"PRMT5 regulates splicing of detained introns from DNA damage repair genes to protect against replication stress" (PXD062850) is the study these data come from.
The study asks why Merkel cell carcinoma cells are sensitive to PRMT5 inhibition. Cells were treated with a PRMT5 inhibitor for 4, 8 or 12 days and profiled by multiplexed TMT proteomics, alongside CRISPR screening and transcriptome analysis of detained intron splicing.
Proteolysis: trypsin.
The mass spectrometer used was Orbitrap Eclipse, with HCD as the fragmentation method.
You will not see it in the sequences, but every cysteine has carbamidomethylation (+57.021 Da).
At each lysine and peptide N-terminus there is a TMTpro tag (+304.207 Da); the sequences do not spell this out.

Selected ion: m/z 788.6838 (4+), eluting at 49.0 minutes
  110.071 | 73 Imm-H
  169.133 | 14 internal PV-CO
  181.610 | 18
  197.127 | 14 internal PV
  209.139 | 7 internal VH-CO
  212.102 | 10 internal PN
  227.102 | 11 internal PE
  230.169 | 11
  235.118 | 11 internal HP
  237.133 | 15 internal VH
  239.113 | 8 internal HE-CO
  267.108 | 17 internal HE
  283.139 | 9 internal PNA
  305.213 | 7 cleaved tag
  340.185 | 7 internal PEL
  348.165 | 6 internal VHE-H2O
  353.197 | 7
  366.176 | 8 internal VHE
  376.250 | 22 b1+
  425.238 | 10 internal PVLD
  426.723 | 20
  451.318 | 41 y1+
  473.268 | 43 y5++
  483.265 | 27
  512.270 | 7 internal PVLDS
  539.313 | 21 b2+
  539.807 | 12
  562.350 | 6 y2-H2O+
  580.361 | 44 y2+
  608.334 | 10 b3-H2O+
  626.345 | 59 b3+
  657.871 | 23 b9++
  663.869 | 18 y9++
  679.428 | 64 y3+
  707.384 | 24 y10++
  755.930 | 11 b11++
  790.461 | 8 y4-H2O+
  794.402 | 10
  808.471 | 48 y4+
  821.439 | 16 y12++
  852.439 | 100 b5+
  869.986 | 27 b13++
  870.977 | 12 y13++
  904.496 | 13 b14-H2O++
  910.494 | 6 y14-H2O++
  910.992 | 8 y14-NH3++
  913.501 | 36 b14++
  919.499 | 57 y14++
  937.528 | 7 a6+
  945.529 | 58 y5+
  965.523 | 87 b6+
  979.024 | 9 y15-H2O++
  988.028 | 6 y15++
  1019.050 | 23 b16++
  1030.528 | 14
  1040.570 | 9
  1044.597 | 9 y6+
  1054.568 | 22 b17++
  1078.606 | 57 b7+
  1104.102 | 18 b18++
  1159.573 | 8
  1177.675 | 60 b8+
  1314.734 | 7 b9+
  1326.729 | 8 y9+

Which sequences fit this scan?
{"AYSPELIVHPVLDSPNAVHEVEK": "99%"}

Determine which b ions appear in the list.
b1, b2, b3, b5, b6, b7, b8, b9, b11, b13, b14, b16, b17 and b18.

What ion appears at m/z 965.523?
That peak, m/z 965.523, is b6+: the first 6 residues (AYSPEL), charge 1+.

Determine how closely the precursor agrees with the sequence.
A theoretical m/z of 788.6875 puts the error at -4.7 ppm.

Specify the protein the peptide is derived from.
ATP-dependent (S)-NAD(P)H-hydrate dehydratase (NAXD, Q8IW45), residues 118 to 140.